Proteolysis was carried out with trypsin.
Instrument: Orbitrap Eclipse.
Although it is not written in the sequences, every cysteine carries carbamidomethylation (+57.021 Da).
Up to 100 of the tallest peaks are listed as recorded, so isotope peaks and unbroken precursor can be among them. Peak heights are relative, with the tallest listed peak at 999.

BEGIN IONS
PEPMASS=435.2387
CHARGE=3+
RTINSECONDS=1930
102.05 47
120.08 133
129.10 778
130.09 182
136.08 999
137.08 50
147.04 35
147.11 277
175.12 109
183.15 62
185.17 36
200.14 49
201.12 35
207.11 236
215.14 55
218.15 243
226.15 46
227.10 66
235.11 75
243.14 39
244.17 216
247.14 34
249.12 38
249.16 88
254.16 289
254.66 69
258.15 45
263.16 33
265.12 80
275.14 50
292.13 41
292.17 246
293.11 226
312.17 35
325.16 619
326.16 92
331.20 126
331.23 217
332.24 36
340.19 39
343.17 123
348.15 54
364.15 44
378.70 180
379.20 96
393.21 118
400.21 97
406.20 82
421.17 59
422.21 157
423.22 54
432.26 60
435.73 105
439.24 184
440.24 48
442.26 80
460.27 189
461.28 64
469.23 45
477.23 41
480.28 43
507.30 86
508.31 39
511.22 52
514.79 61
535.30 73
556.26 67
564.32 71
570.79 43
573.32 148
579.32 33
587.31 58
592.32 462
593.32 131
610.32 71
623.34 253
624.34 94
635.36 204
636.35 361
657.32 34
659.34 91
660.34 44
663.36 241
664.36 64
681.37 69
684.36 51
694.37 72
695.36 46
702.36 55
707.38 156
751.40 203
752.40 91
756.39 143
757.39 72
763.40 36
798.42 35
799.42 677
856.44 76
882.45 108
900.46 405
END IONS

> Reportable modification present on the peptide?
No, none to report.

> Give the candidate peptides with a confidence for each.
EGRPIGAYELAK
Confidence: 0.99
Other possibilities: nothing close

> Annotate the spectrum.
102.05  a1
129.10  y1-H2O
130.09  y1-NH3
136.08  imm(Y)
137.08  imm(Y) isotope
147.11  y1
200.14  y2-H2O
201.12  y2-NH3
218.15  y2
292.13  int GAY
312.17  y5 2+
325.16  b3-H2O
326.16  b3-H2O isotope
331.23  y3
332.24  y3 isotope
343.17  b3
364.15  int AYE
406.20  int YEL
421.17  int GAYE
422.21  b4-H2O
423.22  b4-H2O isotope
442.26  y4-H2O
460.27  y4
461.28  y4 isotope
477.23  int AYEL
535.30  b5-H2O
570.79  b11-NH3 2+
579.32  y11-NH3 2+
592.32  b6-H2O
593.32  b6-H2O isotope
610.32  b6
623.34  y5
624.34  y5 isotope
663.36  b7-H2O
664.36  b7-H2O isotope
681.37  b7
694.37  y6
751.40  y7
752.40  y7 isotope

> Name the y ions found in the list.
y1, y2, y3, y4, y5, y6 and y7.

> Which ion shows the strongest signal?
The peak at m/z 136.08 is the ion imm(Y), which here means the immonium ion of tyrosine.